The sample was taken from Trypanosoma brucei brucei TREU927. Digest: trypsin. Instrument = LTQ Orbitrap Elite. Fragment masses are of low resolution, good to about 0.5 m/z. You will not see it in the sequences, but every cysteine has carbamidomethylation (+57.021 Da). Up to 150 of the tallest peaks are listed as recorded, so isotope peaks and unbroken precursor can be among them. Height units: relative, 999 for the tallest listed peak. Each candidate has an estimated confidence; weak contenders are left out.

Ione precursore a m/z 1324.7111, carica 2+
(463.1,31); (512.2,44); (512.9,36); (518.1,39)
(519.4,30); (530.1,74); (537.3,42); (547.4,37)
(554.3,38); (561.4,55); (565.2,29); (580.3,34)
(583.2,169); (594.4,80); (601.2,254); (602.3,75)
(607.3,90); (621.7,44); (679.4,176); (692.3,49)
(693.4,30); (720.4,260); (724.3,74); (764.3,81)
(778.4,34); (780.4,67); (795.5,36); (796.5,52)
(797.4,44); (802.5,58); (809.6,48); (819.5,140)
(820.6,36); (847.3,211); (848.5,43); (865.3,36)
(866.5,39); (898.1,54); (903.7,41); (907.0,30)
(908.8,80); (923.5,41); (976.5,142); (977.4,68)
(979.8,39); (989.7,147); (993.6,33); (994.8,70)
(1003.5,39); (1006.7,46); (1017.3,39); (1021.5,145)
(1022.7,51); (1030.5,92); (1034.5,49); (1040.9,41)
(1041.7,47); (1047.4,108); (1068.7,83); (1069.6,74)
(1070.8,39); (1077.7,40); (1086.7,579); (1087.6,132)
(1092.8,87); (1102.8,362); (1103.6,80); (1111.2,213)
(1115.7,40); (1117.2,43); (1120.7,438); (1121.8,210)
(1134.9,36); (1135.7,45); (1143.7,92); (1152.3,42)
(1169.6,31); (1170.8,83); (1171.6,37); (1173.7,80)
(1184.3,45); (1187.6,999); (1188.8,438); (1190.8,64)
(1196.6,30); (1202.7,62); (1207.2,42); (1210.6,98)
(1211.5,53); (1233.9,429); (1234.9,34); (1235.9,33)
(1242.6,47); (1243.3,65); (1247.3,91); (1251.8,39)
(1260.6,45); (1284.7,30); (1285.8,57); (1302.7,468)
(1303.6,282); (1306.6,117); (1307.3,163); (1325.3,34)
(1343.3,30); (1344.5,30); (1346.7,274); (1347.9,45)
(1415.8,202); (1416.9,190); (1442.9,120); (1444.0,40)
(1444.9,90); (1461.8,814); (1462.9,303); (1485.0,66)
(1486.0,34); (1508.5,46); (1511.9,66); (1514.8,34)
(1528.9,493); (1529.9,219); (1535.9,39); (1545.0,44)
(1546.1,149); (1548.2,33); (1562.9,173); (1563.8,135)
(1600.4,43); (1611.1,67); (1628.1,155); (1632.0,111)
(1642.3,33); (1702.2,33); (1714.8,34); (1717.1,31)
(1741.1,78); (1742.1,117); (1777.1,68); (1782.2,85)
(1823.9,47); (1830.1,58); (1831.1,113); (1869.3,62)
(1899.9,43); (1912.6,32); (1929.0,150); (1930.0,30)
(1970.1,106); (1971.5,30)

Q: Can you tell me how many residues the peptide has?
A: Number of residues: 25.

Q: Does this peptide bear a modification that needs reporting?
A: No modification to report.

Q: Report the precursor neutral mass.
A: 2647.408 Da [(m/z − 1.00728) × 2].

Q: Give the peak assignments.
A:
y5+	607.3
y6+	720.4
y7+	819.5
y9+	989.7
y10+	1086.7
y11+	1187.6
y12+	1302.7
y13+	1415.8
y14+	1528.9
y16+	1741.1
y18+	1970.1
y20++	1111.2
b7+	679.4
b8+	780.4
b10+	1021.5
b11+	1120.7
b12+	1233.9
b14+	1461.8
b15+	1562.9
b17+	1717.1
b18+	1830.1
b19+	1929.0
y10-H2O+	1068.7
y12-H2O+	1284.7
y14-NH3+	1511.9
b6-H2O+	547.4
b10-H2O+	1003.5
b14-NH3+	1444.9
a6+	537.3
a10+	993.6
a16+	1632.0
a11+ or b21-H2O++	1092.8
y7+ isotope	820.6
b10+ isotope	1022.7
y10+ isotope	1087.6
b11+ isotope	1121.8
y11+ isotope	1188.8
b12+ isotope	1234.9
y12+ isotope	1303.6
y13+ isotope	1416.9
b14+ isotope	1462.9
y14+ isotope	1529.9
b15+ isotope	1563.8
b19+ isotope	1930.0

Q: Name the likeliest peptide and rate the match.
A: GVATVHNTQLVLLDTPGIVICNGEK (prob. 99%)

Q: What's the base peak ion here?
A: The ion y11+ accounts for m/z 1187.6: the last 11 residues (TPGIVICNGEK), charge 1+.

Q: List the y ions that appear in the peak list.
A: y5, y6, y7, y9, y10, y11, y12, y13, y14, y16, y18 and y20.

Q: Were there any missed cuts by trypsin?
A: Missed cleavages: none.

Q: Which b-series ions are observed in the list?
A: b7, b8, b10, b11, b12, b14, b15, b17, b18 and b19.